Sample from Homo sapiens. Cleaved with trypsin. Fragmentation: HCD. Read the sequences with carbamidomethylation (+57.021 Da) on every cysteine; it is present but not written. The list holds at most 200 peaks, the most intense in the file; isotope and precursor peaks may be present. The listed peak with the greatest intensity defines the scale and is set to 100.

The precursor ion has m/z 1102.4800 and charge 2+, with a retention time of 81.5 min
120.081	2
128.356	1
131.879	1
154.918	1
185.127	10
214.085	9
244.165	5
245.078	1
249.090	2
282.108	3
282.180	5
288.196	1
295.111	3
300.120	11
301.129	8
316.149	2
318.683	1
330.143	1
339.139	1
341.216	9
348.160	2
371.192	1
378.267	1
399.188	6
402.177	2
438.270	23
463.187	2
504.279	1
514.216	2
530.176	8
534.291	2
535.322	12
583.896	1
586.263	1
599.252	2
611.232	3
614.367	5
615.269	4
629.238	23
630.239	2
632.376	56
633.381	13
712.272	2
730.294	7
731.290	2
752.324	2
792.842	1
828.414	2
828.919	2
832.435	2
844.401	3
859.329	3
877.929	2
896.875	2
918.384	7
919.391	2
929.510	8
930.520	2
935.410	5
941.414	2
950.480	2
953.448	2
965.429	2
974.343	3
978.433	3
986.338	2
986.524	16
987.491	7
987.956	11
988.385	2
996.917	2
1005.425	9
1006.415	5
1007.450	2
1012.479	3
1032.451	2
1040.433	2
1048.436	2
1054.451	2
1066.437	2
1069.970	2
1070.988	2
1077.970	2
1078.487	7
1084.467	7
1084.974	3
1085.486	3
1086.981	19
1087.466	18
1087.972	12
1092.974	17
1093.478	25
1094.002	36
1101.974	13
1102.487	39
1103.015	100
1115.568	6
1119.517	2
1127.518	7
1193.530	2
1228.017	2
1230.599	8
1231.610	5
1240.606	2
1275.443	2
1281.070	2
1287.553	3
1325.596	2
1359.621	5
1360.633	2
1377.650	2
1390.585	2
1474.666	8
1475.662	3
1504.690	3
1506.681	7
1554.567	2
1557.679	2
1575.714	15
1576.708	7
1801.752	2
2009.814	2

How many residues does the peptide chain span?
The peptide has 21 residues.

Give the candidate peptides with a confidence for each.
DDPSDVTDEDEGPAEPPPPPK
Match probability: 0.99
Not ruled out: nothing close

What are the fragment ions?
y2 at 244.165, y3 at 341.216, y4 at 438.270, y5 at 535.322, y6 at 632.376, y9 at 929.510, y10 at 986.524, y11 at 1115.568, y12 at 1230.599, y13 at 1359.621, y14 at 1474.666, y15 at 1575.714, b5 at 530.176, b6 at 629.238, b7 at 730.294, b9 at 974.343, b12 at 1275.443, y19-H2O^2 at 978.433, b6-H2O at 611.232, b7-H2O at 712.272, b15-H2O at 1554.567, a3 at 300.120, prec-H2O^2 at 1093.478, internal DE at 245.078, internal DVT at 316.149, internal PSDV at 399.188, b6 13C at 630.239, y6 13C at 633.381, y9 13C at 930.520, y12 13C at 1231.610, y13 13C at 1360.633, y14 13C at 1475.662, y15 13C at 1576.708

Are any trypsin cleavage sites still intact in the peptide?
None.

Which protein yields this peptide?
Rab-like protein 6 (RABL6, Q3YEC7), residues 593 to 613.

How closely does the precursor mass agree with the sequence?
The m/z calculates to 1102.4793, so the error is +0.6 ppm.